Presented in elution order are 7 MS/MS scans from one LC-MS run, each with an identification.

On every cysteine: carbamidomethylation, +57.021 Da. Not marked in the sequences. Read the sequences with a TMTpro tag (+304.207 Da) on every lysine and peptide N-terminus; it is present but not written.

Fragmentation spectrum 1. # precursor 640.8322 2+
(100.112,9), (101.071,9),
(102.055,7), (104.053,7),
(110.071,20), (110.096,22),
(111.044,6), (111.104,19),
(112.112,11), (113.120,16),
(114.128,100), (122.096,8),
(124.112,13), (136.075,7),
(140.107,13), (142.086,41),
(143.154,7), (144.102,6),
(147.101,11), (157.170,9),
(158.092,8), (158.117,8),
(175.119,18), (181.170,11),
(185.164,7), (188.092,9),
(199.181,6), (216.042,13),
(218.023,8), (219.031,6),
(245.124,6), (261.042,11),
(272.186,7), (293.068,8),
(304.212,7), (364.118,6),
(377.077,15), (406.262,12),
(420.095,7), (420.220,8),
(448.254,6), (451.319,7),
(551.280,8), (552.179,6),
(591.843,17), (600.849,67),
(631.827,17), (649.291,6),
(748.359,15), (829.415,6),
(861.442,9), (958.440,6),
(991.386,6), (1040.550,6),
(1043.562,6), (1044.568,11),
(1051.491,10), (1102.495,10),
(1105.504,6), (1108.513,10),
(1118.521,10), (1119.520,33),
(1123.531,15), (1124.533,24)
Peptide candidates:
1. TY(+79.97)VISASR (probable)
Fragment matches: 175.119 -> y1, 631.827 -> prec-H2O^2+, 591.843 -> prec-H3PO4^2+, 748.359 -> b3, 216.042 -> Y(ph) immonium, 406.262 -> b1, 861.442 -> b4, 158.092 -> y1-NH3, 420.220 -> y4, 136.075 -> Y immonium, 245.124 -> y2-NH3, 649.291 -> b2

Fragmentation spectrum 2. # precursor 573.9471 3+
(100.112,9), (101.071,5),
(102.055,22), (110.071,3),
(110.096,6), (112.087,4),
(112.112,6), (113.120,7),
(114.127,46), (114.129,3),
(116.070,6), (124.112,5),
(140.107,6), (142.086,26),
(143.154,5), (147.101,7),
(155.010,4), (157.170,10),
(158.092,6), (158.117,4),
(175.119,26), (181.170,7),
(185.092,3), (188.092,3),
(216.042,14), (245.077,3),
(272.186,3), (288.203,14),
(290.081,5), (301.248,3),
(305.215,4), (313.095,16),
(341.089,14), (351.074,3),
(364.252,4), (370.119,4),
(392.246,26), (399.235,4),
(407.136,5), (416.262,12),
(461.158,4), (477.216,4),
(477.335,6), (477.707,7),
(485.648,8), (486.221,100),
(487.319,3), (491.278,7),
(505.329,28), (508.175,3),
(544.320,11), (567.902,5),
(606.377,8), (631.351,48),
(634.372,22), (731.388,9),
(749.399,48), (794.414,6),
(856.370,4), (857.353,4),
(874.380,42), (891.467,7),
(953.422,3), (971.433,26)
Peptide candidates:
1. SLEDPY(+79.97)SQQIR (secure)
Fragment matches: 486.221 -> y7^2+, 631.351 -> y5, 749.399 -> b4, 874.380 -> y6, 505.329 -> b2, 392.246 -> b1, 175.119 -> y1, 971.433 -> y7, 102.055 -> E immonium, 634.372 -> b3, 313.095 -> internal-PY(+79.97)-CO, 288.203 -> y2, 341.089 -> internal-PY(+79.97), 216.042 -> Y(ph) immonium, 416.262 -> y3, 544.320 -> y4, 731.388 -> b4-H2O, 606.377 -> a3, 477.707 -> y7-NH3^2+, 477.335 -> a2, 158.092 -> y1-NH3, 101.071 -> Q immonium, 399.235 -> y3-NH3, 857.353 -> y6-NH3, 305.215 -> intact tag, 112.087 -> R-NH3 immonium, 856.370 -> y6-H2O, 477.216 -> y7-H2O^2+, 364.252 -> a1, 245.077 -> internal-ED, 953.422 -> y7-H2O, 487.319 -> b2-H2O

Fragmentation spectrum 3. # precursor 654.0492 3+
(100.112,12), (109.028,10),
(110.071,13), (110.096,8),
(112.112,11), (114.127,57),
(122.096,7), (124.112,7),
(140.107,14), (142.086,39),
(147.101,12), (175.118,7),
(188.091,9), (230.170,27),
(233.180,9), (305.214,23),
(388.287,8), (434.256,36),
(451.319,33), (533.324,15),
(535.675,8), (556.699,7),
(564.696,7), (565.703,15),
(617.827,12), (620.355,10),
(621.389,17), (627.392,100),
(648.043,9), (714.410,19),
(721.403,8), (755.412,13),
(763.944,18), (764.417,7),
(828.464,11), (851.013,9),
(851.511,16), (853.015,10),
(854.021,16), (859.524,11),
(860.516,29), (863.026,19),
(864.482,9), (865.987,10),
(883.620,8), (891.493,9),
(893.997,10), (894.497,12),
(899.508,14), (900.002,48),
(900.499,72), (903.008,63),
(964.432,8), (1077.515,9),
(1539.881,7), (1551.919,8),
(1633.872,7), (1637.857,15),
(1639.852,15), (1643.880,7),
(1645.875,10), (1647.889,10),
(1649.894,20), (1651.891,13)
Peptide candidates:
1. EVSTY(+79.97)IKK (secure)
Fragment matches: 434.256 -> b1, 451.319 -> y1, 305.214 -> intact tag, 714.410 -> y6^2+, 763.944 -> y7^2+, 621.389 -> prec-H3PO4^3+, 533.324 -> b2, 755.412 -> b7^2+, 620.355 -> b3, 648.043 -> prec-H2O^3+, 1077.515 -> b6, 883.620 -> y2, 964.432 -> b5, 721.403 -> b4

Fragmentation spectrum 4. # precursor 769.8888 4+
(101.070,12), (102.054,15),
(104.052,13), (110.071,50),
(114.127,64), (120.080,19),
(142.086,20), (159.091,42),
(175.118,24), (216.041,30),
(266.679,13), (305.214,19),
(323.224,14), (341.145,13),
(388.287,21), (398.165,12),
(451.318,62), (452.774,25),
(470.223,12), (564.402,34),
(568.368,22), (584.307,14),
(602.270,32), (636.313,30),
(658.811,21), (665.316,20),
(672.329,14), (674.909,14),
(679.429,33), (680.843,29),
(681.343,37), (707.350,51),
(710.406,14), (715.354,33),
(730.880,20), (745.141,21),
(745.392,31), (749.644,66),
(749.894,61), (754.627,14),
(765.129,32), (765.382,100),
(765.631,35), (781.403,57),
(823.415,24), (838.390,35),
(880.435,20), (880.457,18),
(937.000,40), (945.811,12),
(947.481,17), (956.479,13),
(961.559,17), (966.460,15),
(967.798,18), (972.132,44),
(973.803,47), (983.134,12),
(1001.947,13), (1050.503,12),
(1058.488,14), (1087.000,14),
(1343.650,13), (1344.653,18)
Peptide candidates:
1. SEDAMTGDTDKY(+79.97)LGPQDLK (secure)
Fragment matches: 765.382 -> prec-H2O^4+, 451.318 -> y1, 707.350 -> b4, 838.390 -> b5, 765.631 -> prec-NH3^4+, 564.402 -> y2, 679.429 -> y3, 745.392 -> prec-H3PO4^4+, 636.313 -> b3, 216.041 -> Y(ph) immonium, 452.774 -> y5^2+, 880.435 -> b11^2+, 305.214 -> intact tag, 961.559 -> y6, 102.054 -> E immonium, 1058.488 -> b13^2+, 1087.000 -> b14^2+, 341.145 -> internal-PQD, 1001.947 -> b12^2+, 104.052 -> M immonium, 398.165 -> internal-GPQD, 101.070 -> Q immonium

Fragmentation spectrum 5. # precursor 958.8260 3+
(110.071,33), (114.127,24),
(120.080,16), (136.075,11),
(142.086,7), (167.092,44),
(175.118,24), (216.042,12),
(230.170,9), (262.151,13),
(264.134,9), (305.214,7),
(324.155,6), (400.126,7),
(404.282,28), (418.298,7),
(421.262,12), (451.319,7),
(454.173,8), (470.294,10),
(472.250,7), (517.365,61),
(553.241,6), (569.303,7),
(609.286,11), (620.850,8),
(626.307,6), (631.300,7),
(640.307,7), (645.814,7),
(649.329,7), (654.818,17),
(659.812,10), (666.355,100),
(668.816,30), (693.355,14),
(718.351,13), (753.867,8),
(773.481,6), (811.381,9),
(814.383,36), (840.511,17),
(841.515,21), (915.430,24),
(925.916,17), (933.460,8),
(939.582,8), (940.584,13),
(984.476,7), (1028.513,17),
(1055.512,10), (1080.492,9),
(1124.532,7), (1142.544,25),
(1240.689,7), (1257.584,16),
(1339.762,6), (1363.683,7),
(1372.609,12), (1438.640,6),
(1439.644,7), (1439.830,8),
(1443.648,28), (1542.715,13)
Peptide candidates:
1. VLPPEVADGGVVDSGVY(+79.97)AVPPPAER (probable)
Fragment matches: 666.355 -> y6, 517.365 -> b2, 404.282 -> b1, 175.118 -> y1, 840.511 -> b5, 216.042 -> Y(ph) immonium, 609.286 -> y11-H2O^2+, 136.075 -> Y immonium, 939.582 -> b6, 472.250 -> y4, 649.329 -> y6-NH3, 305.214 -> intact tag, 569.303 -> y5, 400.126 -> internal-GVY(+79.97), 324.155 -> internal-PPE

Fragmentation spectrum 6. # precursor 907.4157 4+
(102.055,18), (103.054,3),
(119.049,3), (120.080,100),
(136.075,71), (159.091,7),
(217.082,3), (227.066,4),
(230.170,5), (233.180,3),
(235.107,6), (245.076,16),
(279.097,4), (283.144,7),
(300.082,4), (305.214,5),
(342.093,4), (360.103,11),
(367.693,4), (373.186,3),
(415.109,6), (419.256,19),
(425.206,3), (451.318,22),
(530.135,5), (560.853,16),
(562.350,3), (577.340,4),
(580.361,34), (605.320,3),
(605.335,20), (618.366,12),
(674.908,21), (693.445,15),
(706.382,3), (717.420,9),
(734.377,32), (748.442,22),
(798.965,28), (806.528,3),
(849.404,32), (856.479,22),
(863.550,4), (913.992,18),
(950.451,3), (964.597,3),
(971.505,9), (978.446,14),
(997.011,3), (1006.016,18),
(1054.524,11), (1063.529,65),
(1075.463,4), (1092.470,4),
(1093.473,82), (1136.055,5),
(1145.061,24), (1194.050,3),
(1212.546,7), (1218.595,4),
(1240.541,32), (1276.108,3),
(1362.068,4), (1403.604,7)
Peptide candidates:
1. NWEDEDFYDS(+79.97)DDDTFLDRTGLIEK (secure)
Fragment matches: 120.080 -> F immonium, 1093.473 -> b6, 136.075 -> Y immonium, 1063.529 -> y16-H3PO4^2+, 580.361 -> y2, 1240.541 -> b7, 734.377 -> b3, 849.404 -> b4, 798.965 -> y11^2+, 1145.061 -> y17-H3PO4^2+, 748.442 -> y10^2+, 451.318 -> y1, 856.479 -> y12^2+, 674.908 -> y9^2+, 605.335 -> b2, 419.256 -> b1, 1006.016 -> y15-H3PO4^2+, 913.992 -> y13^2+, 102.055 -> E immonium, 560.853 -> y7^2+, 245.076 -> internal-ED, 693.445 -> y3, 978.446 -> b5, 618.366 -> y8^2+, 360.103 -> internal-DED, 971.505 -> y14^2+, 1403.604 -> b8, 159.091 -> W immonium, 1212.546 -> a7, 305.214 -> intact tag, 227.066 -> internal-ED-H2O, 577.340 -> a2, 863.550 -> y5, 1075.463 -> b6-H2O, 1218.595 -> y18-H3PO4^2+, 279.097 -> internal-YD, 1362.068 -> b20-H3PO4^2+, 342.093 -> internal-DED-H2O, 217.082 -> internal-DT, 1194.050 -> y17^2+, 964.597 -> y6, 562.350 -> y2-H2O, 1276.108 -> y19-H3PO4^2+, 950.451 -> a5, 706.382 -> a3, 806.528 -> y4

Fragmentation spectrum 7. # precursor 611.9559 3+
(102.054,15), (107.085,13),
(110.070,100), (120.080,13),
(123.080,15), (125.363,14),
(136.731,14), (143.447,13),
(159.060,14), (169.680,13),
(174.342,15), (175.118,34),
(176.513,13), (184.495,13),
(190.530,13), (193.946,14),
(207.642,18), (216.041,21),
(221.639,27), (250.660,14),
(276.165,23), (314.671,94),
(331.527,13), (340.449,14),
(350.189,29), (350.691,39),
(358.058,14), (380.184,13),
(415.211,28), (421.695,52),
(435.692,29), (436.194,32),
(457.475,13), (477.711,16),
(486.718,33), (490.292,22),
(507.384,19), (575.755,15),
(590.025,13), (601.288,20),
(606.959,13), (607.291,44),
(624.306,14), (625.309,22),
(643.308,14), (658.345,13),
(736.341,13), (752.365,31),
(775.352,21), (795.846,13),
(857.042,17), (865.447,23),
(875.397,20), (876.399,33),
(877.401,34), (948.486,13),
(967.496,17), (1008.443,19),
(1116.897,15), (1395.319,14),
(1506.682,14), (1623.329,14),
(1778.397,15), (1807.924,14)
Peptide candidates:
1. HADAEMTGY(+79.97)VVTR (probable)
Fragment matches: 110.070 -> H immonium, 314.671 -> b3^2+, 175.118 -> y1, 350.189 -> b4^2+, 221.639 -> b1^2+, 276.165 -> y2, 216.041 -> Y(ph) immonium, 875.397 -> y7, 102.054 -> E immonium

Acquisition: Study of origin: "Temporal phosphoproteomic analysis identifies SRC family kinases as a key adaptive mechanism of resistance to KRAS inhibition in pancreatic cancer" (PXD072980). The specimen is from Homo sapiens. Digestion of the proteins employed trypsin. The spectra come from Orbitrap Exploris 480, and fragmentation was by HCD.